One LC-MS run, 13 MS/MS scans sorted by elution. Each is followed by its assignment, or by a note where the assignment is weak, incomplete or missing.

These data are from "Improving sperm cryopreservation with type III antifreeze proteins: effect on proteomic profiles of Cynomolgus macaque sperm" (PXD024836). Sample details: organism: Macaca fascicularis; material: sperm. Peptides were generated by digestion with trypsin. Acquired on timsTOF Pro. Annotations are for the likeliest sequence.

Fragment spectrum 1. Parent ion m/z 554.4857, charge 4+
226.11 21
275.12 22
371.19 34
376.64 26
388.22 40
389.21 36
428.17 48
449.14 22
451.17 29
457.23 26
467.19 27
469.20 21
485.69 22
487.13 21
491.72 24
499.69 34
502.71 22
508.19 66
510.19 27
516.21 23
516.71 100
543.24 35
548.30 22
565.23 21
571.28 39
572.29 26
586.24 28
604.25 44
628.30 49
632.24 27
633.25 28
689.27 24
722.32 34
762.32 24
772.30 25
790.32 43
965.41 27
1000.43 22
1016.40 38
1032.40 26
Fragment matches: 388.22 = y4, 457.23 = y5, 571.28 = y6, 628.30 = y7, 632.24 = b6, 689.27 = b7, 790.32 = b8, 1032.40 = b10, 516.71 = b10++, 371.19 = y4-NH3, 772.30 = b8-H2O, 451.17 = b9-NH3++, 508.19 = b10-NH3++, 604.25 = a6, 762.32 = a8, 428.17 = internal PSQD
Matches: {"GGQDHHGTQNPSQDQGNS(-18.01)PSGK": "40%"}

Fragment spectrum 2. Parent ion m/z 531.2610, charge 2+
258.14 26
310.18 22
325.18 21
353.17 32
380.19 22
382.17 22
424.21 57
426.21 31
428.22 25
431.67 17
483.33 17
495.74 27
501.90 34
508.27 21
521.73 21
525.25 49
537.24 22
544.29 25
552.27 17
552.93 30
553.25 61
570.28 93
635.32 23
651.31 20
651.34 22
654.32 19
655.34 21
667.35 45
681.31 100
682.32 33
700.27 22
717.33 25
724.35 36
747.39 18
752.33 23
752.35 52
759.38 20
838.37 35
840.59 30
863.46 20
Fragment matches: no assignments
Matches: no reliable match

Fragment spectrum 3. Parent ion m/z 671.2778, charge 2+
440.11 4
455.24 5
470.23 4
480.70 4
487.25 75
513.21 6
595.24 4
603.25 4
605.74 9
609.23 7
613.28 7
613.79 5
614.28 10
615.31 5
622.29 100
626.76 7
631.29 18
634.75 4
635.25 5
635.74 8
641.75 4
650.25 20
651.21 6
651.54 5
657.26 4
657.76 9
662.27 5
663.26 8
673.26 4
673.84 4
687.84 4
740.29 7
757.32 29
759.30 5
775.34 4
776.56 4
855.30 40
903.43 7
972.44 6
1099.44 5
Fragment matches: 487.25 = y4, 903.43 = y8, 609.23 = b5, 855.30 = b7, 470.23 = y4-NH3, 972.44 = y9-H3PO4, 757.32 = b7-H3PO4, 622.29 = precursor-H3PO4++, 662.27 = precursor-H2O++
Matches: {"RDS(+79.97)LGMDPQSR": "98%"}

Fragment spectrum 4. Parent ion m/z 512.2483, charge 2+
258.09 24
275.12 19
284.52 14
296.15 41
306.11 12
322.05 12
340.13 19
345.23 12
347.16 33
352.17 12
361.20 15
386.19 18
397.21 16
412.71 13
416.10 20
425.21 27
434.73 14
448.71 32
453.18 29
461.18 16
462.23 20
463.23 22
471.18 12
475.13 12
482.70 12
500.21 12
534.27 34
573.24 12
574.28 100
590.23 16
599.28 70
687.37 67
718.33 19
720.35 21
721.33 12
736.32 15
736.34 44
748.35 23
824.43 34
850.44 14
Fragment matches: 462.23 = y3, 599.28 = y4, 736.34 = y5, 425.21 = b4, 748.35 = b6, 718.33 = y5-H2O, 397.21 = a4, 720.35 = a6, 453.18 = internal HWE, 574.28 = internal LHHW
Matches: {"SSLHHWEK": "95%"}

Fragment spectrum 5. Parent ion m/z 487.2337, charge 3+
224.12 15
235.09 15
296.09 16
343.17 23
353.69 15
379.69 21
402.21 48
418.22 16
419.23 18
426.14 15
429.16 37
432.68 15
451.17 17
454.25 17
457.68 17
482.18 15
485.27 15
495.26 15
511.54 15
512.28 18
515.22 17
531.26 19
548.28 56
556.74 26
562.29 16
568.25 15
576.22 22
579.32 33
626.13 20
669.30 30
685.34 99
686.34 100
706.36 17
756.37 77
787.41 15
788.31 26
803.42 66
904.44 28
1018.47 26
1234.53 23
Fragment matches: 548.28 = y4, 685.34 = y5, 343.17 = y5++, 756.37 = y6, 1018.47 = y8, 1234.53 = y10, 402.21 = y3-NH3, 531.26 = y4-NH3, 429.16 = internal PTDD, 576.22 = internal PTDDF
Matches: {"KPTDDFAHEMIR": "90%"}

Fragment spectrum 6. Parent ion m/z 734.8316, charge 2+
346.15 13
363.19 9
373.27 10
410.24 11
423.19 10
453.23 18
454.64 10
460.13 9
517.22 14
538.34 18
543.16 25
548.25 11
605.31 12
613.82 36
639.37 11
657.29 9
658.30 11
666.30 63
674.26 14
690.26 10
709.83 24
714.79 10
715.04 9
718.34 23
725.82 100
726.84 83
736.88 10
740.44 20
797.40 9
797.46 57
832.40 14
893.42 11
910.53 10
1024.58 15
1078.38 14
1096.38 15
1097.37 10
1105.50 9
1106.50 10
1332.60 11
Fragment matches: 832.40 = y7, 1105.50 = y9, 666.30 = y11++, 1096.38 = b9, 346.15 = b3-H2O, 1078.38 = b9-H2O, 725.82 = precursor-H2O++, 460.13 = internal NN(+0.98)DD, 1106.50 = y9 13C
Matches: {"HPESWNN(+0.98)DDILK": "30%", "HPESWN(+0.98)NDDILK": "20%"}

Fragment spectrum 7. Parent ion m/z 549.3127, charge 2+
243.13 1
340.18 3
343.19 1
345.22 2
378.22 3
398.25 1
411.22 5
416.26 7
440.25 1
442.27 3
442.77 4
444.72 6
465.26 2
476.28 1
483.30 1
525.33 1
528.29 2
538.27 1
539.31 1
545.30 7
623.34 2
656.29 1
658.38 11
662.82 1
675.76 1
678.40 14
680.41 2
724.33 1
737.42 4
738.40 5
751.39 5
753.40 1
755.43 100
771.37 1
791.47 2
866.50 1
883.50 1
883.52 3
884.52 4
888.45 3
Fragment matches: 345.22 = y3, 416.26 = y4, 545.30 = y5, 658.38 = y6, 755.43 = y7, 378.22 = y7++, 883.52 = y8, 442.27 = y8++, 343.19 = b3, 440.25 = b4, 753.40 = b7, 737.42 = y7-H2O, 738.40 = y7-NH3, 866.50 = y8-NH3, 243.13 = internal LE, 340.18 = internal PLE, 411.22 = internal PLEA, 442.77 = y8++ 13C
Matches: {"DVKPLEAVAR": "99%"}

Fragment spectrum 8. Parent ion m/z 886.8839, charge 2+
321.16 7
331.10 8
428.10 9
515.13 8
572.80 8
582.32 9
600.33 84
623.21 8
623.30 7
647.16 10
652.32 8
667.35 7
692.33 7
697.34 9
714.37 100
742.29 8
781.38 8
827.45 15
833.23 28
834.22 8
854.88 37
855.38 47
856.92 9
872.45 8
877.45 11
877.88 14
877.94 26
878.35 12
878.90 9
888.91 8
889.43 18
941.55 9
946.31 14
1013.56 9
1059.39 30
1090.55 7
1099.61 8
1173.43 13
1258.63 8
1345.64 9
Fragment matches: 600.33 = y5, 714.37 = y6, 827.45 = y7, 1258.63 = y11, 428.10 = b3, 515.13 = b4, 833.23 = b7, 946.31 = b8, 1059.39 = b9, 1173.43 = b10, 582.32 = y5-H2O, 697.34 = y6-NH3, 854.88 = precursor-CH4SO++, 877.88 = precursor-H2O++, 855.38 = precursor-CH4SO++ 13C
Matches: {"C(+39.99)HM(+15.99)SC(+57.02)SALLNPNLEK": "40%"}

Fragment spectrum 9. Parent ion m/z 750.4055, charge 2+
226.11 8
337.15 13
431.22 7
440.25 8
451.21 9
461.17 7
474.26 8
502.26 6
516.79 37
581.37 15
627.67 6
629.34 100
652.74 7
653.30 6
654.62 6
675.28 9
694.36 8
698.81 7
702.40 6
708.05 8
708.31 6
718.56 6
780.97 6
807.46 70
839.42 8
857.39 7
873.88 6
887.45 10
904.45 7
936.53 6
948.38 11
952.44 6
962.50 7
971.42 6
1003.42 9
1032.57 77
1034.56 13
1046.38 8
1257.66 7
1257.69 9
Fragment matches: 581.37 = y5, 807.46 = y7, 1032.57 = y9, 516.79 = y9++, 1257.66 = y11, 629.34 = y11++, 451.21 = b4-NH3
Matches: {"IEPQPQPEPIPVR": "85%"}

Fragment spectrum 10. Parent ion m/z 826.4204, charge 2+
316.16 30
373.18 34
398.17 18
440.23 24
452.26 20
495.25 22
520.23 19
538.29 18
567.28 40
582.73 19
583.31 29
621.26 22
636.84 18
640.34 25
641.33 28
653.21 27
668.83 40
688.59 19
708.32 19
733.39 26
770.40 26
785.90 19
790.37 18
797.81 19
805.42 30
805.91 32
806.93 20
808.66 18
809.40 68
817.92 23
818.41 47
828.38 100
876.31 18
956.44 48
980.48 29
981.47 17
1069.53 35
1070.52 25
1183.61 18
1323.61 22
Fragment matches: 567.28 = y4, 809.40 = y6, 956.44 = y7, 1069.53 = y8, 640.34 = y10++, 668.83 = y11++, 316.16 = b3, 373.18 = b4, 583.31 = b6, 636.84 = y11-CH4SO++, 817.92 = precursor-NH3++
Matches: {"SGK(+43.01)GPILM(+15.99)ELQTYR": "40%"}

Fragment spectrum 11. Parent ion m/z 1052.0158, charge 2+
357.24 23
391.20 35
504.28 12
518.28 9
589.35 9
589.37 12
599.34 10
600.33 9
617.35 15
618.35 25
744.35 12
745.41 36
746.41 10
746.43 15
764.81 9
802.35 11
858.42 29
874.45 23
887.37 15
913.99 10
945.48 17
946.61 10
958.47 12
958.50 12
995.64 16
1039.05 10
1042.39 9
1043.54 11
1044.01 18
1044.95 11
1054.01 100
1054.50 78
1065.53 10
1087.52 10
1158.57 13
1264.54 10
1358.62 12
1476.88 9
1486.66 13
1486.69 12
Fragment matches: 600.33 = y5, 958.47 = y8, 1087.52 = y9, 1158.57 = y10, 1358.62 = y12, 1486.69 = y13, 391.20 = b3, 504.28 = b4, 617.35 = b5, 745.41 = b6, 874.45 = b7, 945.48 = b8, 599.34 = b5-H2O, 589.37 = a5
Matches: {"YQVLLQEAAETQENELPK": "90%"}

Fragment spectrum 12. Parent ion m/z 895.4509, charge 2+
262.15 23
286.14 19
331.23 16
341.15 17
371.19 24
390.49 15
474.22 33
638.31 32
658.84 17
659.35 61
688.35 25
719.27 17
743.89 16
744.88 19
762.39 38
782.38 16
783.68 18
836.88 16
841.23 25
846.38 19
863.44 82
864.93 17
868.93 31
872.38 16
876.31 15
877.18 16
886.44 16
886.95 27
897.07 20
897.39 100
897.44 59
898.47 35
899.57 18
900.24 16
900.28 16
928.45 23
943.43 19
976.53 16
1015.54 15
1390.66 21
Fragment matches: 331.23 = y3, 762.39 = y8, 863.44 = y9, 976.53 = y10, 658.84 = y13++, 743.89 = y15++, 474.22 = b5, 1015.54 = y11-H2O, 886.44 = precursor-H2O++, 886.95 = precursor-NH3++
Matches: {"ESSLGPWGITN(+0.98)GSATAIK": "35%"}

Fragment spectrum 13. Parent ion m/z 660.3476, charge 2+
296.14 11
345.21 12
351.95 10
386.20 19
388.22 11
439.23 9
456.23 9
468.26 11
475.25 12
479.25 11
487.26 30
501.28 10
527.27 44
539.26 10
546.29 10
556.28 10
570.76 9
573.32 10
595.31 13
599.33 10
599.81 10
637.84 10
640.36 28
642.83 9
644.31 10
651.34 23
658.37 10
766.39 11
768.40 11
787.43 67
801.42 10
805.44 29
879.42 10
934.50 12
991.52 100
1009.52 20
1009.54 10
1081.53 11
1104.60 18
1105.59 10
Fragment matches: no assignments
Matches: not identified